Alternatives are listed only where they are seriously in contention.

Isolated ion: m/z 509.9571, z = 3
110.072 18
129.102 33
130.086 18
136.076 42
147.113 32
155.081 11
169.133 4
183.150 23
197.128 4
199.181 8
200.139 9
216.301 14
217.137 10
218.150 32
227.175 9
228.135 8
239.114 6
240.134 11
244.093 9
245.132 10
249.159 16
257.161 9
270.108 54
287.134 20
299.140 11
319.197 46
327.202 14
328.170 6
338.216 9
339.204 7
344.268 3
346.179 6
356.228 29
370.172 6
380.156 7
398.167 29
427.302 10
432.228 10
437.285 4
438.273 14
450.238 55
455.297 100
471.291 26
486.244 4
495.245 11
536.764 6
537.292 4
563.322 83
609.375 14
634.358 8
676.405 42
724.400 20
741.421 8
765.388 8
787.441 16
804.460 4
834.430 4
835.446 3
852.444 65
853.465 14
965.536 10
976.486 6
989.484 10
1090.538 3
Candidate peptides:
* KQVVPGDQLIMTAK	99%
Modifications: none | Precursor mass error: +0.3 ppm | Bonds covered: 11 of 13 | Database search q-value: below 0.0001 | Source protein: 3-hydroxyacyl-[acyl-carrier-protein] dehydratase FabZ (fabZ, A0AAX1K2D6) | Organism: Streptococcus mutans | Order taken from the database: K1-Q2, P5-G6
Fragment annotation: 129.102 is y1-18 | 130.086 is y1-17 | 147.113 is y1 | 155.081 is int PG | 169.133 is int VP-28 | 197.128 is int VP | 199.181 is int LI-28 | 200.139 is y2-18 | 217.137 is int IM-28 | 218.150 is y2 | 227.175 is int LI | 228.135 is int QV | 240.134 is b2-17 | 244.093 is int DQ | 245.132 is int IM | 257.161 is b2 | 270.108 is int PGD | 319.197 is y3 | 327.202 is int QVV | 328.170 is int IMT-18 | 338.216 is b3-18 | 339.204 is b3-17 | 346.179 is int IMT | 356.228 is b3 | 398.167 is int PGDQ | 427.302 is a4 | 432.228 is y4-18 | 437.285 is b4-18 | 438.273 is b4-17 | 450.238 is y4 | 455.297 is b4 | 537.292 is y10^2+ | 563.322 is y5 | 609.375 is b6 | 676.405 is y6 | 724.400 is b7 | 787.441 is y7-17 | 804.460 is y7 | 965.536 is b9
Further peaks fit a co-eluting peptide: IYYTHSMYPGGLK, charge 3, m/z 510.59; its peaks: 471.291 is y5 | 634.358 is y6 | 989.484 is y9 | 1090.538 is y10

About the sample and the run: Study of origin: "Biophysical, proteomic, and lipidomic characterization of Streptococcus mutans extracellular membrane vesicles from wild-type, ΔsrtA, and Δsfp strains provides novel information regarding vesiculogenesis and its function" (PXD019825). This sample is of Streptococcus mutans serotype C origin. The sample: material: cytoplasmic membrane; medium: Terleckyj defined medium; genotype: sfp deletion. Digestion of the proteins employed trypsin. MS instrument: Q Exactive HF.